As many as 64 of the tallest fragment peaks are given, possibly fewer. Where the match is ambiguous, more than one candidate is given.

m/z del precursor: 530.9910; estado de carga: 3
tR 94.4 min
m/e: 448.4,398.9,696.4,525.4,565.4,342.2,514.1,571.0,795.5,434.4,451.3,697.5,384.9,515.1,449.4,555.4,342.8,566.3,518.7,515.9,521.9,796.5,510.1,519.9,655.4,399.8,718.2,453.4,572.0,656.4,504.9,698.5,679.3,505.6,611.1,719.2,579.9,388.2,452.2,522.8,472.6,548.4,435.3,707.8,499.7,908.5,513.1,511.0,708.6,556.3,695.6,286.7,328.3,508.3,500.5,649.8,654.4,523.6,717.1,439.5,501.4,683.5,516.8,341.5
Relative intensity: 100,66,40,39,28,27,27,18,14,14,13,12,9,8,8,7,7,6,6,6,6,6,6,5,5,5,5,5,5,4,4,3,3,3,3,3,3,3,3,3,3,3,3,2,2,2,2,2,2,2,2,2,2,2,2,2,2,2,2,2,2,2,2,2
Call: (tmtpro)-LHQLVMNK(tmtpro)
Chance of being right: 99%
Molecular formula: C59[13C]14H125N15[15N]4O17S; Monoisotopic mass: 1589.9573 Da; Mass error: -3.8 ppm; Intensity explained: 69%; Cleavages seen: 6 of 7; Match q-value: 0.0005; Protein match: Afadin- and alpha-actinin-binding protein (SSX2IP, Q9Y2D8); Protein positions: 212-219; Organism: Homo sapiens; Observed mass: 1589.951 Da; Order taken from the database: L1-H2
Fragment annotation: 451.3 = y1; 565.4 = y2; 696.4 = y3; 795.5 = y4; 908.5 = y5; 555.4 = b2; 342.2 = b3²⁺; 398.9 = b4²⁺; 448.4 = b5²⁺; 514.1 = b6²⁺; 571.0 = b7²⁺; 548.4 = y2-NH3; 525.4 = p-H2O³⁺; 452.2 = y1 iso1; 556.3 = b2 iso1; 566.3 = y2 iso1; 697.5 = y3 iso1

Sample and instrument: Sample from Homo sapiens. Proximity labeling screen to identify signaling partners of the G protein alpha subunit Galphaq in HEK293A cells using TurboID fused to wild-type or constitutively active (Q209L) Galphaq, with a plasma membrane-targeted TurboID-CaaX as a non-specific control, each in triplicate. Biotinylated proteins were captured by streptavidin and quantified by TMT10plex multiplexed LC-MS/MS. Sample details: strain: HEK293A; material: cells; extract: streptavidin pulldown of biotinylated proteins; multiplexed conditions: Galphaq(Q209L)-TurboID, Galphaq(wild type)-TurboID, TurboID-CaaX control. Digestion of the proteins employed trypsin. The spectra come from Orbitrap Fusion, and fragmentation was by CID. Fragment m/z values are accurate only to about 0.5.